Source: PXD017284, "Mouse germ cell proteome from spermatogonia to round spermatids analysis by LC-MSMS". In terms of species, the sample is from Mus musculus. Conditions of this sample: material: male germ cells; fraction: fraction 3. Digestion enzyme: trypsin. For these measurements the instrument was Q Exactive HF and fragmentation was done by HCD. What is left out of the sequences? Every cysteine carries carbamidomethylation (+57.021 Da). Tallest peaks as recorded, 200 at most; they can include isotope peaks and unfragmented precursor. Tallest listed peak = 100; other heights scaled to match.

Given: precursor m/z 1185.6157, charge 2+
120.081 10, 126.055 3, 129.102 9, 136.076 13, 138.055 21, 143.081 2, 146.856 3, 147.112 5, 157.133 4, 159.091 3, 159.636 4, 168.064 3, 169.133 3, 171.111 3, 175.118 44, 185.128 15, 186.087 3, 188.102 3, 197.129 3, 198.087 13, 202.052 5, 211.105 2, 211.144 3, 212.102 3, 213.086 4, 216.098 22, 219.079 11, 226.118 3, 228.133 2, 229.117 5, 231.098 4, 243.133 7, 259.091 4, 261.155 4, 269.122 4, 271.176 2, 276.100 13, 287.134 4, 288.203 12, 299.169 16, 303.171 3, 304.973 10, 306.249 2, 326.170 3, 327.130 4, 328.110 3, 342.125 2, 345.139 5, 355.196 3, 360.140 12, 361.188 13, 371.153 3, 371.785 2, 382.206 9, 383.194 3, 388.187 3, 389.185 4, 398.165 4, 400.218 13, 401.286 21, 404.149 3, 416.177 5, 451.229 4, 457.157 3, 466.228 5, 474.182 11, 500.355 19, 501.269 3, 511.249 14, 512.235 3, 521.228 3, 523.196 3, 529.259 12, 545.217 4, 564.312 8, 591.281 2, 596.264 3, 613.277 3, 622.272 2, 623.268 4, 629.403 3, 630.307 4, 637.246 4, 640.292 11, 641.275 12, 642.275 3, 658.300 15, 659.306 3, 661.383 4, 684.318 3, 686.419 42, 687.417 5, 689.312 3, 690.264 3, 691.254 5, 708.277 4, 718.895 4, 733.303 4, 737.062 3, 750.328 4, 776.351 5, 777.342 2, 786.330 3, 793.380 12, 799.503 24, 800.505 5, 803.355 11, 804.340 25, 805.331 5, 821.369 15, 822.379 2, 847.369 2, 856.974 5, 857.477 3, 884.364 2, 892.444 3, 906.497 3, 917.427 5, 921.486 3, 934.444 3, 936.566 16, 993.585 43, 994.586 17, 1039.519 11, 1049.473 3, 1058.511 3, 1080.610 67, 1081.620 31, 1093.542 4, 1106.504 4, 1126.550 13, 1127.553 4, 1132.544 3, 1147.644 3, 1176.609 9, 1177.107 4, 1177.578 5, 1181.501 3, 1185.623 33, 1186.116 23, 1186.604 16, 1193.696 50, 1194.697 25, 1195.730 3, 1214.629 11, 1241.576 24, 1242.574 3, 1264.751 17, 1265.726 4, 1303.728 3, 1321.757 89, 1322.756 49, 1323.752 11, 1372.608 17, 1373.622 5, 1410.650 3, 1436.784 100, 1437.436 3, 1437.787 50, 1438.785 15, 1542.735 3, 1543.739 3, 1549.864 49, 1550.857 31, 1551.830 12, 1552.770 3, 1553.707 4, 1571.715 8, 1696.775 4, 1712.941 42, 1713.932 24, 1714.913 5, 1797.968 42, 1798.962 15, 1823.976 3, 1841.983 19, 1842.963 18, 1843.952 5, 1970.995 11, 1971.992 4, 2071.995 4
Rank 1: LANTEEYIDGALSGHLGEVLIR
Estimated confidence: confident
Formula: C104H168N28O35
Monoisotopic mass: 2369.2227 Da
Precursor error: -2.5 ppm
Protein match: Small nuclear ribonucleoprotein F (Snrpf, P62307)
Residues: 44-65
Taxon: Mus musculus
Observed mass: 2369.217 Da
Order taken from the database: L1-A2
Interpreted peaks: y14 (1436.784), y13 (1321.757), y10 (1080.610), y14 isotope (1437.787), y11 (1193.696), y15 (1549.864), y13 isotope (1322.756), y1 (175.118), y9 (993.585), y6 (686.419), y16 (1712.941), precursor 2+ (1185.623), y15 isotope (1550.857), y10 isotope (1081.620), b7-NH3 (804.340), y11 isotope (1194.697), y7 (799.503), y16 isotope (1713.932), precursor 2+ isotope (1186.116), internal NT (216.098), y3 (401.286), y17 (1841.983), y4 (500.355), y9 isotope (994.586), y12 (1264.751), y8 (936.566), b3 (299.169), y14 2nd isotope (1438.785), b7 (821.369), b2 (185.128), b6 (658.300), b5-H2O (511.249), immonium Y (136.076), b4 (400.218), internal NT-H2O (198.087), internal TEE (360.140), b6-NH3 (641.275), y2 (288.203), b5 (529.259), b7-H2O (803.355), y18 (1970.995), b6-H2O (640.292), y13 2nd isotope (1323.752), internal NTEE (474.182), b4-H2O (382.206), precursor-H2O 2+ (1176.609), b15 (1571.715), y7 isotope (800.505), internal NTE (345.139), internal ANTE (416.177), b8-NH3 (917.427), y6 isotope (687.417), y16 2+ (856.974), internal ID (229.117), internal ANT (287.134), y20 2+ (1093.542), internal ANT-H2O (269.122), internal NTE-H2O (327.130), a2 (157.133), internal EE (259.091), internal TE (231.098), y18 isotope (1971.992), precursor-H2O 2+ isotope (1177.107), b10 (1106.504), b15-H2O (1553.707), a6 (630.307), y14 2+ (718.895), internal TE-H2O (213.086), y13 2+ (661.383), b8 (934.444), b6 isotope (659.306), y5 (629.403), y16 2+ isotope (857.477), b5-NH3 (512.235), a15 (1543.739), y17-H2O (1823.976), internal NT-CO (188.102), a5 (501.269), b4-NH3 (383.194), y13-H2O (1303.728), b9 (1049.473), internal AN (186.087), internal LG (171.111), y17 2+ (921.486), b6-NH3 isotope (642.275), b7 isotope (822.379), a3 (271.176)